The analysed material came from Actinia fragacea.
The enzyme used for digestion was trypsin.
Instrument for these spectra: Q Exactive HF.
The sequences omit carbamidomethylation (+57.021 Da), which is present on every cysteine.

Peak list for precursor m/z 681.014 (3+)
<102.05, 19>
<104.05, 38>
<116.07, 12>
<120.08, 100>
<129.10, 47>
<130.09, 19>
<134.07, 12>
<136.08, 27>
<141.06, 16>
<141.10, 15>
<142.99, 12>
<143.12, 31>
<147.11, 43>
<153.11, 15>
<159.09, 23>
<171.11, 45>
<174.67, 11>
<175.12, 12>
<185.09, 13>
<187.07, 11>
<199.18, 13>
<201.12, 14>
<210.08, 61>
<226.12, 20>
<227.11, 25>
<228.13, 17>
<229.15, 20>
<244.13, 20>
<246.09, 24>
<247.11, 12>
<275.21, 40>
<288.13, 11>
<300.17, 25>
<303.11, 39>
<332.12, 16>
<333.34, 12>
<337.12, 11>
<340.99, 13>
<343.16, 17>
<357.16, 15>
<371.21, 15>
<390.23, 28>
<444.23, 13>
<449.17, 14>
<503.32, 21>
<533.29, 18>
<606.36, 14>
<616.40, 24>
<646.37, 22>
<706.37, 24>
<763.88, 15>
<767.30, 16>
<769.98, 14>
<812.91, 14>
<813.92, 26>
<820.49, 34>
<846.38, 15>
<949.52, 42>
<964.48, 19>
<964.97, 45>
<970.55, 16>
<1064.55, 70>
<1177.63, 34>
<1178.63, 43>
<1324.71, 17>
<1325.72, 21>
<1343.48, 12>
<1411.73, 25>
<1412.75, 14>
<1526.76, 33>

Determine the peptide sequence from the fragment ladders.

Converting the precursor at m/z 681.014 (3+) to neutral mass gives 2040.020 Da.

y ladder from the C-terminus, baseline water + proton = 19.018:
y1 147.11: +128.09 = K
y2 275.21: +128.10 = K
y3 390.23: +115.02 = D
y4 503.32: +113.09 = L/I
y5 616.40: +113.08 = L/I
y7 820.49: +204.09 = a gap, perhaps F + G
y8 949.52: +129.03 = E
y9 1064.55: +115.03 = D
y10 1177.63: +113.08 = L/I
y11 1324.71: +147.08 = F
y12 1411.73: +87.02 = S
y13 1526.76: +115.03 = D
MH+ minus the last y ion: 514.27 = a stretch that the mass alone does not identify

Series: b; read from: N-terminus; start: a proton (1.007):
b2 171.11: +170.10 = a gap, perhaps A + V, or G + L/I
b3 228.13: +57.02 = G

Given the precursor mass, the b ion at 228.13 and the y ion at 1526.76 break bonds that are 287.14 apart: a gap, perhaps M + R, or T + W

That gives [gap 170.10]G[gap 287.14]DSFLDE[gap 204.09]LLDKK; these steps do not settle the rest. Read L as L or I.

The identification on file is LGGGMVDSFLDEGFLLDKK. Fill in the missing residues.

LG accounts for the 170.10 gap (calc. 170.106).
GMV accounts for the 287.14 gap (calc. 287.130).
GF accounts for the 204.09 gap (calc. 204.090).
Its calculated mass is 2040.024 Da, and the precursor gives 2040.020.

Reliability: very strong, 99%
Fragment assignments: 102.05 is immonium E | 104.05 is immonium M | 120.08 is immonium F | 129.10 is y(1)-H2O | 130.09 is y(1)-NH3 | 143.12 is a(2) | 147.11 is y(1) | 171.11 is b(2) | 187.07 is internal EG | 228.13 is b(3) | 244.13 is internal DK | 246.09 is internal GGM | 275.21 is y(2) | 288.13 is internal GMV | 303.11 is internal GGGM | 390.23 is y(3) | 503.32 is y(4) | 616.40 is y(5) | 706.37 is y(12) 2+ | 763.88 is y(13) 2+ | 820.49 is y(7) | 846.38 is b(9)-H2O | 949.52 is y(8) | 964.48 is y(18) 2+ | 1064.55 is y(9) | 1177.63 is y(10) | 1178.63 is y(10) iso1 | 1324.71 is y(11) | 1325.72 is y(11) iso1 | 1411.73 is y(12) | 1526.76 is y(13)